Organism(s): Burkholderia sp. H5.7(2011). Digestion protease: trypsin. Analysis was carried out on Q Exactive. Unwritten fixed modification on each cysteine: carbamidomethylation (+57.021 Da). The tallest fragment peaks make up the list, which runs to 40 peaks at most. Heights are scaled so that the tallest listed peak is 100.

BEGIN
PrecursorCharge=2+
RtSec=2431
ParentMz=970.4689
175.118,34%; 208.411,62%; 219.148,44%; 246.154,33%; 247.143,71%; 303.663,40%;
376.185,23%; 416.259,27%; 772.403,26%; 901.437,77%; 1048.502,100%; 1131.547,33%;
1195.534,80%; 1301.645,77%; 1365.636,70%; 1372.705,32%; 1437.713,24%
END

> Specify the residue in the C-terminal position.
Arginine, symbol R.

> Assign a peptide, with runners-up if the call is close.
VFEQAGLM[+15.9949]FENQNGIAR
Confidence in the match: 99%

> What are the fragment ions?
y(1) 175.118, a(2) 219.148, y(2) 246.154, b(2) 247.143, b(3) 376.185, y(4) 416.259, y(7) 772.403, y(8) 901.437, y(9) 1048.502, y(10)-CH4SO 1131.547, y(10) 1195.534, y(12)-CH4SO 1301.645, y(12) 1365.636

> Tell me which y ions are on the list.
y1, y2, y4, y7, y8, y9, y10 and y12.